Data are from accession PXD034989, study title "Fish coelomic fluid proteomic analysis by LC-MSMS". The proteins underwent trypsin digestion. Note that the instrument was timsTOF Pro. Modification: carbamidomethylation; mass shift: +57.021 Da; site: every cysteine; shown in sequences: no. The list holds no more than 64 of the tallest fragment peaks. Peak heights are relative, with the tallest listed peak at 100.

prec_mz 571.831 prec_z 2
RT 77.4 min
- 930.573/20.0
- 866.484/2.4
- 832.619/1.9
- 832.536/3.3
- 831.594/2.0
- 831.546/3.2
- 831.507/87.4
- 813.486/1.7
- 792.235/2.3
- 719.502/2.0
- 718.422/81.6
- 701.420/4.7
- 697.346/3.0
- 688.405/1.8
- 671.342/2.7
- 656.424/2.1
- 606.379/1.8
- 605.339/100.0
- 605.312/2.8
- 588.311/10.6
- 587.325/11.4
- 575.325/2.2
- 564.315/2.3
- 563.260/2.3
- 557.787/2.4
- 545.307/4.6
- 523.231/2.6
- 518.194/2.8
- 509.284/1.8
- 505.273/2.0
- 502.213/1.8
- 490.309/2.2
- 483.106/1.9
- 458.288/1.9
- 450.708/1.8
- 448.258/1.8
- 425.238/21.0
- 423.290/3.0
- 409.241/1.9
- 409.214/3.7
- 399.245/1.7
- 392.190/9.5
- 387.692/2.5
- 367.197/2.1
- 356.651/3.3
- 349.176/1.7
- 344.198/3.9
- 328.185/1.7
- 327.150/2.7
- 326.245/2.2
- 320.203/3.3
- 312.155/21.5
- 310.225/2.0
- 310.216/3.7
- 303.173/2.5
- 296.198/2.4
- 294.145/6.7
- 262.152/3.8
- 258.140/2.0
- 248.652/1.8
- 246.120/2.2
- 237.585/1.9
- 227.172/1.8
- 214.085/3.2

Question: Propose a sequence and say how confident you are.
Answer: DPVLLPVFSR [almost certain, 99%]

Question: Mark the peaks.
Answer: 262.152 is y2 | 409.214 is y3 | 605.339 is y5 | 303.173 is y5 2+ | 718.422 is y6 | 831.507 is y7 | 930.573 is y8 | 312.155 is b3 | 425.238 is b4 | 392.190 is y3-NH3 | 587.325 is y5-H2O | 588.311 is y5-NH3 | 294.145 is b3-H2O | 326.245 is internal-VLL | 344.198 is internal-PVF

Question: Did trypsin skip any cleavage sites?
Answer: Missed cleavages: none.

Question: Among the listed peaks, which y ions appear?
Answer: y2, y3, y5, y6, y7 and y8.